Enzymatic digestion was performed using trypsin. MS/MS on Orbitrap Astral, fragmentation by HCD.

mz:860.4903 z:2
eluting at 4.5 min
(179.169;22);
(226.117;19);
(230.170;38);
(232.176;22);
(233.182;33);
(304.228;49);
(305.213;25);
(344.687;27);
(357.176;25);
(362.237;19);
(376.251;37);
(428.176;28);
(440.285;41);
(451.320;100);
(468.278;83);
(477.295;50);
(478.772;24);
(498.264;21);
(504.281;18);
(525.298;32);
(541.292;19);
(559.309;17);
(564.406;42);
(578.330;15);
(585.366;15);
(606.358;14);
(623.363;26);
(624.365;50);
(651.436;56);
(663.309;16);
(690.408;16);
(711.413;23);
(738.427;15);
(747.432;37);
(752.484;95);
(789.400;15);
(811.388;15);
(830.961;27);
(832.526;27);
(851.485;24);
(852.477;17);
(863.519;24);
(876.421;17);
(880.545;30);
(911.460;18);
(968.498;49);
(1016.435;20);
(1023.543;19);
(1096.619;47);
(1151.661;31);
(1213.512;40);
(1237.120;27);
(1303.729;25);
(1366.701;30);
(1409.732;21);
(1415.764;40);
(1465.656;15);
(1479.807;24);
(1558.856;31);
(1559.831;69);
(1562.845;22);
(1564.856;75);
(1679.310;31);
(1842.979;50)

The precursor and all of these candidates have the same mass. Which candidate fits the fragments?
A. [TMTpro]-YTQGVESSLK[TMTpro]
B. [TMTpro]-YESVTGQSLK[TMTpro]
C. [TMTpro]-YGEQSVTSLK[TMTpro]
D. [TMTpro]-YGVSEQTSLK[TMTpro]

D, sequence [TMTpro]-YGVSEQTSLK[TMTpro]. Matched b and y ions by option: 5 for A, 4 for B, 7 for C and 10 for D.

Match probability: 99%
Ions assigned: 305.213 = intact tag | 440.285 = a_1+ | 451.320 = y_1+ | 468.278 = b_1+ | 525.298 = b_2+ | 564.406 = y_2+ | 606.358 = b_3-H2O+ | 624.365 = b_3+ | 651.436 = y_3+ | 752.484 = y_4+ | 851.485 = p-H2O++ | 863.519 = y_5-NH3+ | 880.545 = y_5+ | 968.498 = b_6+ | 1096.619 = y_7+